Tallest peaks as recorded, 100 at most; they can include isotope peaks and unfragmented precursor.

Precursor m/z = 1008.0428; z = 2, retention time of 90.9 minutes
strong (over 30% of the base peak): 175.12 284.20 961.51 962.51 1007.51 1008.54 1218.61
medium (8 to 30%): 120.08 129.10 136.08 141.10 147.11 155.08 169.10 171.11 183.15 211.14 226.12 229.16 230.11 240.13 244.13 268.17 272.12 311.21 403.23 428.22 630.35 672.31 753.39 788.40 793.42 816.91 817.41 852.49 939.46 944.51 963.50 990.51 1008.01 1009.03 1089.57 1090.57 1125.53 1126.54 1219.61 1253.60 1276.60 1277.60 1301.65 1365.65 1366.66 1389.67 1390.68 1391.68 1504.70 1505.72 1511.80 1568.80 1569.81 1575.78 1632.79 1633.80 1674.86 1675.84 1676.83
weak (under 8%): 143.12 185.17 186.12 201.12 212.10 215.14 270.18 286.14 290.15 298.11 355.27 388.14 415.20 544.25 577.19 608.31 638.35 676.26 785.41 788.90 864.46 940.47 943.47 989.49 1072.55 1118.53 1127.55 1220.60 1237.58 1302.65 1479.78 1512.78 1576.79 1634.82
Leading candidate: LGLIGPVM(ox)EQPAYNIIDR
Estimated confidence: 90%
Theoretical neutral mass: 2014.0557 Da; Error: +7.6 ppm; Matched intensity: 30%; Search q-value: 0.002; From protein: NADP-dependent oxidoreductase domain-containing protein (SEUCBS140593_004667, A0ABP0BQ70); Residues: 177-194; Measured neutral mass: 2014.071 Da; Order not fixed by the main ion series: L1-G2, I4-V7, N14-I15
Annotated peaks: 961.51 = y_8; 962.51 = y_8 M+1; 175.12 = y_1; 284.20 = b_3; 1218.61 = y_10; 1089.57 = y_9; 136.08 = imm Y; 1219.61 = y_10 M+1; 268.17 = int. IGP; 171.11 = b_2; 1301.65 = y_11-CH4SO; 1365.65 = y_11; 793.42 = y_6; 403.23 = y_3; 630.35 = y_5; 1366.66 = y_11 M+1; 864.46 = y_7; 1072.55 = y_9-NH3; 290.15 = y_2; 1302.65 = y_11-CH4SO M+1; 143.12 = a_2

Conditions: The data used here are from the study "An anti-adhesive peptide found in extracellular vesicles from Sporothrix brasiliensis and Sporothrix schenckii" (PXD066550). The biological source of the sample is Sporothrix sp. Digestion protease: trypsin. The measurements used Orbitrap Exploris 480 as the mass spectrometer and HCD for fragmentation.